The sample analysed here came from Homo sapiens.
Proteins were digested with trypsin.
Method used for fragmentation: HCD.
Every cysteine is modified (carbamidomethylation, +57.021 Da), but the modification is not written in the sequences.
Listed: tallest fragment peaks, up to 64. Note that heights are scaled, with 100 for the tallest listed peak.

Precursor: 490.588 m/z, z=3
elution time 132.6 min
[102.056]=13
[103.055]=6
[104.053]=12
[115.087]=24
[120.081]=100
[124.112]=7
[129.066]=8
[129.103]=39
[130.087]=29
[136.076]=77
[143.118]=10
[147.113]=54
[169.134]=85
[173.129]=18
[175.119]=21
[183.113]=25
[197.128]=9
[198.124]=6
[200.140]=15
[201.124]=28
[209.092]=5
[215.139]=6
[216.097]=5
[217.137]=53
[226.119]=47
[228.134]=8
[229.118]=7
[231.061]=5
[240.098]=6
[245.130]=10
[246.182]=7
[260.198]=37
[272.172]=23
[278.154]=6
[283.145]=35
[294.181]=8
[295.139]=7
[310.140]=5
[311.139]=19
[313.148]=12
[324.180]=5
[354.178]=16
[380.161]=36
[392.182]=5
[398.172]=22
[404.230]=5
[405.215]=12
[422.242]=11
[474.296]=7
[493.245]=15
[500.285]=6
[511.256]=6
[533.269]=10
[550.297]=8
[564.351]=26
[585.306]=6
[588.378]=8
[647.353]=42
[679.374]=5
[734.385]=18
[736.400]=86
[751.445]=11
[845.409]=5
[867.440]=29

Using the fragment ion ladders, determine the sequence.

The precursor, m/z 490.588 with charge state 3+, has neutral mass 1468.742 Da.

y series | from C-terminus | start H2O + H+ (19.018):
y1 147.113: +128.095 = K
y2 294.181: +147.068 = F
y3 422.242: +128.061 = Q
y4 550.297: +128.055 = Q
y5 647.353: +97.056 = P
y6 734.385: +87.032 = S
From the last y ion up to MH+: 735.36 = residues left unassigned

The b series goes from the N-terminus, and its starting value is a proton (1.007):
b2 311.139: +310.132 = a mass that would fit F + Y
b3 398.172: +87.033 = S
b4 511.256: +113.084 = L/I

Across the two ladders, b 511.256 to the complement of y 734.385: 225.12 = a mass that would fit P + Q

So far the sequence reads [310.132 Da]SL[225.12 Da]SPQQFK, with masses in place of the unread parts. L is written for L/I.

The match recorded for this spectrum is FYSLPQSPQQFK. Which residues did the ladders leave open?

Gap 310.132 -> FY (310.132)
Gap 225.12 -> PQ (225.111)
Whole peptide: calculated 1468.735 Da, measured 1468.742.

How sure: confident, 99%
Ion assignments:
mz,ion
120.08,imm. F
129.10,y1-H2O
130.09,y1-NH3
136.08,imm. Y
147.11,y1
283.15,a2
294.18,y2
295.14,int PQS-H2O
311.14,b2
313.15,int PQS
324.18,y5++
354.18,int PQQ
380.16,b3-H2O
398.17,b3
404.23,y3-H2O
405.22,y3-NH3
422.24,y3
493.25,b4-H2O
511.26,b4
533.27,y4-NH3
550.30,y4
647.35,y5
734.39,y6
845.41,y7-NH3